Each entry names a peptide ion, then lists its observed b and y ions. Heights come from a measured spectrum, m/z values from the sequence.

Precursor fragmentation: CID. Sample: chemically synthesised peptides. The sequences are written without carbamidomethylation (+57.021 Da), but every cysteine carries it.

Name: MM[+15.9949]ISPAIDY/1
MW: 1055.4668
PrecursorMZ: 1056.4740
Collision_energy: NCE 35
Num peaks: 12
392.167 40 b3
410.192 20 y3
479.199 110 b4
481.229 10 y4
576.252 20 b5
578.282 989 y5
647.289 290 b6
665.314 260 y6
760.373 999 b7
778.398 90 y7
875.400 450 b8
925.434 30 y8

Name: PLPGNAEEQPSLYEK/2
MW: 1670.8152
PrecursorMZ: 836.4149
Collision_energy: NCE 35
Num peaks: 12
439.219 20 y3
731.346 999 y13++
736.388 80 y6
787.888 30 y14++
808.384 20 b8
864.446 20 y7
936.442 30 b9
993.489 30 y8
1122.531 30 y9
1193.568 20 y10
1233.611 10 b12
1461.686 40 y13

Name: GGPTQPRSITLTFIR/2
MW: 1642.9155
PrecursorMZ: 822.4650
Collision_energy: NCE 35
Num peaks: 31
288.203 67 y2
313.151 133 b4
435.271 166 y3
441.209 166 b5
475.787 67 y8++
498.267 33 b10++
536.319 266 y4
538.262 33 b6
553.838 33 y9++
554.809 67 b11++
602.364 633 y10++
605.333 200 b12++
649.403 533 y5
666.393 366 y11++
678.867 133 b13++
694.363 300 b7
716.917 67 y12++
735.409 100 b14++
750.451 500 y6
765.444 200 y13++
781.395 133 b8
793.954 133 y14++
863.535 366 y7
894.479 200 b9
950.567 999 y8
995.527 200 b10
1108.611 500 b11
1203.721 133 y10
1209.659 533 b12
1356.727 633 b13
1469.811 966 b14

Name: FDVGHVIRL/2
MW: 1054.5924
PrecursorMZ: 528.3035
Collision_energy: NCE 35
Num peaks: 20
263.103 130 b2
288.203 130 y2
319.211 230 y5++
347.722 190 y6++
362.171 40 b3
384.706 20 b7++
397.256 999 y7++
401.287 200 y3
419.193 20 b4
454.769 150 y8++
462.756 260 b8++
500.355 330 y4
556.251 110 b5
637.414 170 y5
655.320 100 b6
694.436 350 y6
768.404 60 b7
793.504 110 y7
908.531 20 y8
924.505 60 b8

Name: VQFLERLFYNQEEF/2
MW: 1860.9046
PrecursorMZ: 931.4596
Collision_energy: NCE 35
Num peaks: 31
295.129 30 y2
375.203 20 b3
424.171 40 y3
488.287 20 b4
517.295 10 b8++
552.230 80 y4
598.827 20 b9++
617.329 20 b5
655.848 20 b10++
666.273 330 y5
687.820 10 y10++
719.878 60 b11++
744.362 30 y11++
773.430 150 b6
784.399 310 b12++
817.896 100 y12++
829.336 519 y6
848.920 999 b13++
881.925 10 y13++
886.515 500 b7
976.405 240 y7
1033.583 829 b8
1089.489 90 y8
1196.646 869 b9
1245.590 50 y9
1310.689 260 b10
1374.632 50 y10
1438.748 140 b11
1487.717 20 y11
1567.790 100 b12
1634.785 40 y12

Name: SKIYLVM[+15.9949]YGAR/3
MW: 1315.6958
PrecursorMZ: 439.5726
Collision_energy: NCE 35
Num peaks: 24
175.119 10 y1
216.134 82 b2
233.624 82 y4++
246.156 41 y2
303.178 268 y3
307.142 608 y5++
329.218 41 b3
352.721 402 b6++
356.676 268 y6++
413.218 258 y7++
426.238 999 b7++
466.241 700 y4
492.282 103 b4
494.750 144 y8++
507.770 72 b8++
536.281 82 b9++
551.292 216 y9++
571.799 10 b10++
605.366 340 b5
613.276 608 y5
615.339 31 y10++
704.434 258 b6
712.345 21 y6
851.470 41 b7